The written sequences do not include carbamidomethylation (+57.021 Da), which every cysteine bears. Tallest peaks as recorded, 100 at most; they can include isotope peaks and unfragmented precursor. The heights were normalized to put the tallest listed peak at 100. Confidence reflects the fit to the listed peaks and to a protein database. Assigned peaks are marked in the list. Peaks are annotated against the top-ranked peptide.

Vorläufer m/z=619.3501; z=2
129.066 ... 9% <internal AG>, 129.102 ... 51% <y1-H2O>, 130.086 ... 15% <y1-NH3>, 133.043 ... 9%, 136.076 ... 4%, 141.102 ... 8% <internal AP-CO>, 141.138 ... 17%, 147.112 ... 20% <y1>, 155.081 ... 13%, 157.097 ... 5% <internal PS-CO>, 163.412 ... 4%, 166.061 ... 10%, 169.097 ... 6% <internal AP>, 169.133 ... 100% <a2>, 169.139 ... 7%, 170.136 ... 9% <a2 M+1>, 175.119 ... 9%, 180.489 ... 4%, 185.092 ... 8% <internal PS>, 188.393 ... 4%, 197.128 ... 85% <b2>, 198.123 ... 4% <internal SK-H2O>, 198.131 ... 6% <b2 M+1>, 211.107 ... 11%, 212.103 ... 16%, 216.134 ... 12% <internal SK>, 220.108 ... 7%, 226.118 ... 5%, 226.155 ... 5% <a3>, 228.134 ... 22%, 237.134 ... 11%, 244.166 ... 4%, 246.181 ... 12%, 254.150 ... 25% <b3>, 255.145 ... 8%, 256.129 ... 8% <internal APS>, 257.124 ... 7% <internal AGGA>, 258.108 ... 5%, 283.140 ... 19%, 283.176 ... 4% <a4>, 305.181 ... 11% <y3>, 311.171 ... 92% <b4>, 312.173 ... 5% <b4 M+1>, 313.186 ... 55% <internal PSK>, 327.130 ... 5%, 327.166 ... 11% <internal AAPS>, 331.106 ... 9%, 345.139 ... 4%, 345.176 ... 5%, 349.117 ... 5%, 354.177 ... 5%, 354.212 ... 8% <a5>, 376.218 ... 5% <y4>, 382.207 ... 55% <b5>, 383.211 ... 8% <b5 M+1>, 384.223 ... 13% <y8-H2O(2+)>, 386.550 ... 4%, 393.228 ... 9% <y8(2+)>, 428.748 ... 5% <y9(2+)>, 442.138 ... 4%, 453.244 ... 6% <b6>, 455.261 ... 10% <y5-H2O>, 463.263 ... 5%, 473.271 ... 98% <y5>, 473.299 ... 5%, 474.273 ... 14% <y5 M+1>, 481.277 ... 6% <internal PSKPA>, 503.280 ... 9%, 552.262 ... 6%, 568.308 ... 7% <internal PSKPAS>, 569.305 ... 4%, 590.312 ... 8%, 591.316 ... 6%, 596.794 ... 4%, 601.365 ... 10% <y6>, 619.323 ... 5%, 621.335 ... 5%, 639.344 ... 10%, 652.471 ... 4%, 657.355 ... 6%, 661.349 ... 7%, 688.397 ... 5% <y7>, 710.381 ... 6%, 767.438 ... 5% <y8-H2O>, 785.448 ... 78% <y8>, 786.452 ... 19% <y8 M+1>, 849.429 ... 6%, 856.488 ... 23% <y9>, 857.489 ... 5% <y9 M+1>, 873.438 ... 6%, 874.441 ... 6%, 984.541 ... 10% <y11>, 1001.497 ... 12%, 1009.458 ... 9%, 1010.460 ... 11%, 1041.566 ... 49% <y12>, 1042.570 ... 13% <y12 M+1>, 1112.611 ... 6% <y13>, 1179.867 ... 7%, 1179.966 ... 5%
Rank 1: (+26)-VAGGAAPSKPASAK - good
PTMs: an acetaldehyde adduct on the N-terminus
Error: +2.4 ppm
Share of listed intensity explained: 72%
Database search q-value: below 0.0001
Source protein: Nucleolar and coiled-body phosphoprotein 1 (NOLC1, Q14978)
Position in protein: 497-510
Organism: Homo sapiens
Precursor neutral mass: 1236.686 Da
Order not shown by the fragments: S12-A13

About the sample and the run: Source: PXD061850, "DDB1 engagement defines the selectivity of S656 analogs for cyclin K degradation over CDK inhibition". The sample was obtained from Homo sapiens. Recorded for this sample: strain: OCI-AML5; material: cells. Proteins were cut into peptides with trypsin. Acquisition: HCD on Q Exactive HF.